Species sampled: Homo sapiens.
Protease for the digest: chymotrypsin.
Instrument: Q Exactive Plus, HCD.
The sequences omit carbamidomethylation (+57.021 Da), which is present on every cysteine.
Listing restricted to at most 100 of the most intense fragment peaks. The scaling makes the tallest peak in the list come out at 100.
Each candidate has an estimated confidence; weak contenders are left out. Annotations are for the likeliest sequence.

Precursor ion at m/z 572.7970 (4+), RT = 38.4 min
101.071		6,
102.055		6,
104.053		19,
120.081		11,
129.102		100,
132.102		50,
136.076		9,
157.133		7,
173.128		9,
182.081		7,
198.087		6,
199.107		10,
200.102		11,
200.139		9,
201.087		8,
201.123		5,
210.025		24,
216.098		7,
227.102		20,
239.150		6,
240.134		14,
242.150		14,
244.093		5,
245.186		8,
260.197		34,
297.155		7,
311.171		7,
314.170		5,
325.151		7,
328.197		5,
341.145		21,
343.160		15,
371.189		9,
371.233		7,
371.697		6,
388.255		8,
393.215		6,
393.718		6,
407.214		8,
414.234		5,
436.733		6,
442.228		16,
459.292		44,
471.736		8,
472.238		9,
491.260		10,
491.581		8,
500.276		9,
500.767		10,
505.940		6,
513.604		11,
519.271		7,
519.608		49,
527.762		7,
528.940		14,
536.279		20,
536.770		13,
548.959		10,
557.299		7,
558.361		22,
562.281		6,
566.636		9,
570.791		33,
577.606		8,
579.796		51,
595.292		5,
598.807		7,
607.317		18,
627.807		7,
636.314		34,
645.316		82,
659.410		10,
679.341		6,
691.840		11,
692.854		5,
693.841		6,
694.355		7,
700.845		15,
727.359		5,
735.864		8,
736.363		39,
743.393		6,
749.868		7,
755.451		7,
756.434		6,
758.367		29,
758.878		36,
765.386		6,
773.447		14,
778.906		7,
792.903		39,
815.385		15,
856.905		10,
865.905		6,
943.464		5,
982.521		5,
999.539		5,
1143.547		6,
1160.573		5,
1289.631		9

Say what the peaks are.
y1 (132.102), y2 (260.197), y3 (388.255), y4 (459.292), y5 (558.361), y6 (659.410), y7 (773.447), y9 (999.539), y9²⁺ (500.276), b2²⁺ (129.102), b7²⁺ (436.733), b8²⁺ (500.767), b9²⁺ (536.279), b10²⁺ (579.796), b11 (1289.631), b11²⁺ (645.316), b12²⁺ (693.841), b13²⁺ (758.367), b14²⁺ (815.385), b15²⁺ (865.905), b15³⁺ (577.606), y3-NH3 (371.233), y17-NH3²⁺ (943.464), b9-NH3²⁺ (527.762), b10-H2O²⁺ (570.791), b11-H2O²⁺ (636.314), b15-H2O²⁺ (856.905), int. TV-CO (173.128), int. NT-H2O (198.087), int. PE-CO (199.107), int. QA (200.102), int. TV (201.123), int. NT (216.098), int. PE (227.102), int. DQ (244.093), int. AQK (328.197), int. PEN (341.145), immonium Q (101.071), immonium E (102.055), immonium M (104.053)

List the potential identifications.
KKERNTDQASMPENTVAQKL (almost certain, 99%)